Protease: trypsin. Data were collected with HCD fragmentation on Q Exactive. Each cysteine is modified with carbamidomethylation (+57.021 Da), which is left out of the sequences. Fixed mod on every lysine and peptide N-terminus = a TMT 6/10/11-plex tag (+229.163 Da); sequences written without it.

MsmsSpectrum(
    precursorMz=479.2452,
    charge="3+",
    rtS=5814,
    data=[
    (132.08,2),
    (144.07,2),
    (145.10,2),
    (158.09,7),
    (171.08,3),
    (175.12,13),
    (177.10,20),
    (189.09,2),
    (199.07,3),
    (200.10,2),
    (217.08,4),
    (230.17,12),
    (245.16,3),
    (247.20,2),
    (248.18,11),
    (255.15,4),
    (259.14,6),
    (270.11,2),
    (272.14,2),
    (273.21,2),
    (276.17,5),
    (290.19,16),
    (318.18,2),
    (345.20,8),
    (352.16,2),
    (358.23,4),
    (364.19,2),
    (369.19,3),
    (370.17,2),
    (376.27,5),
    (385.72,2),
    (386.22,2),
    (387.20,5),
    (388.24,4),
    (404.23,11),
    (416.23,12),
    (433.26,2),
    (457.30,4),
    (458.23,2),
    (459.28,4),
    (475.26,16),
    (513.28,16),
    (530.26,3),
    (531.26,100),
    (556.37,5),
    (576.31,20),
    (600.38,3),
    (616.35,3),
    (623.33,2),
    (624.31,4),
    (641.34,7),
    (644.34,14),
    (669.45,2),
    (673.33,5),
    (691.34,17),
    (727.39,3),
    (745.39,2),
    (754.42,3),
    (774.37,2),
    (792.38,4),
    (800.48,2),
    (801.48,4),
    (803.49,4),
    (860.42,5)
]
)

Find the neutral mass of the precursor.
1434.714 Da; that is (m/z − 1.00728) times 3.

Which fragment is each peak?
175.12: y1
276.17: y2
404.23: y3
475.26: y4
576.31: y5
691.34: y6
792.38: y7
345.20: b1
416.23: b2
531.26: b3
644.34: b4
745.39: b5
860.42: b6
158.09: y1-NH3
259.14: y2-NH3
386.22: y3-H2O
387.20: y3-NH3
458.23: y4-NH3
673.33: y6-H2O
774.37: y7-H2O
727.39: b5-H2O
388.24: a2
616.35: a4
189.09: int(TD-CO)
199.07: int(TD-H2O)
200.10: int(AQ)
217.08: int(TD)
230.17: intact tag

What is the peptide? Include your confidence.
DADLTDTAQTR (almost certain, 99%)